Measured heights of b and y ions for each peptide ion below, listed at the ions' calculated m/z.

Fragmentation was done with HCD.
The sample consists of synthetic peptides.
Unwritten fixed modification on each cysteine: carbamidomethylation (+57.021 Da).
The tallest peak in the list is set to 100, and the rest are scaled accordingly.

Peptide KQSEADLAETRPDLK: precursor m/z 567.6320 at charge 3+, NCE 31
147.113 34 y1
257.161 5 b2
260.197 78 y2
365.216 4 y6 2+
465.256 6 y8 2+
472.277 4 y4
473.235 3 b4
521.798 11 y9 2+
544.273 3 b5
579.312 4 y10 2+
614.830 10 y11 2+
659.299 18 b6
663.836 2 b12 2+
679.352 3 y12 2+
721.350 100 b13 2+
722.868 32 y13 2+
729.425 10 y6
772.384 7 b7
777.892 17 b14 2+
786.897 22 y14 2+
843.421 3 b8
858.468 16 y7
929.505 19 y8
972.463 4 b9
1042.589 5 y9
1157.616 4 y10
1228.653 3 y11

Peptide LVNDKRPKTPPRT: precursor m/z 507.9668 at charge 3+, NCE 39
120.066 2 y1
213.160 10 b2
235.640 2 y4 2+
327.203 2 b3
373.219 3 y3
398.737 1 y7 2+
470.272 23 y4
476.788 6 y8 2+
540.835 100 y9 2+
571.320 5 y5
598.349 17 y10 2+
655.370 93 y11 2+
699.415 1 y6
704.905 31 y12 2+
796.468 27 y7

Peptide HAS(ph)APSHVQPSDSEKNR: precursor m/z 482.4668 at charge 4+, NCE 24
209.103 20 b2
273.653 6 y4 2+
289.162 16 y2
317.169 100 y5 2+
384.645 65 b7 2+
417.257 33 y3
432.881 19 y11 3+
434.179 18 b8 2+
466.725 68 y8 2+
494.243 36 y13 3+
498.208 69 b9 2+
517.922 30 y14 3+
530.755 13 y9 2+
546.299 14 y4
573.588 18 y15 3+
580.289 32 y10 2+
633.331 12 y5
647.764 54 b12 2+
748.358 12 y6
768.282 9 b7
932.443 23 y8
995.409 7 b9

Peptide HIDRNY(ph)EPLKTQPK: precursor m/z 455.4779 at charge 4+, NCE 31
147.113 11 y1
244.166 36 y2
251.150 9 b2
261.643 1 b4 2+
301.187 7 y5 2+
318.664 5 b5 2+
372.224 2 y3
406.255 15 y7 2+
440.179 24 b6 2+
473.272 25 y4
483.229 2 b11 3+
504.700 100 b7 2+
523.587 9 y12 3+
525.915 4 b12 3+
553.227 50 b8 2+
558.266 1 b13 3+
561.282 21 y13 3+
601.367 27 y5
609.769 19 b9 2+
673.816 1 b10 2+
714.451 4 y6
1008.393 15 b7

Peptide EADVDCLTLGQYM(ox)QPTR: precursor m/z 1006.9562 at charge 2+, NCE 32
175.119 11 y1
201.087 4 b2
276.167 3 y2
316.114 34 b3
373.219 56 y3
415.182 7 b4
501.278 18 y4
530.209 10 b5
648.313 18 y5
690.240 9 b6
803.324 6 b7
811.377 28 y6
904.372 4 b8
939.435 15 y7
996.457 100 y8
1017.456 2 b9
1109.541 39 y9
1210.589 54 y10
1323.673 15 y11
1483.703 10 y12
1598.730 14 y13

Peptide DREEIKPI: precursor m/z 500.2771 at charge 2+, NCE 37
229.155 100 y2
272.135 3 b2
357.250 2 y3
401.178 4 b3
434.730 11 b7 2+
530.221 41 b4
643.305 17 b5
771.400 65 b6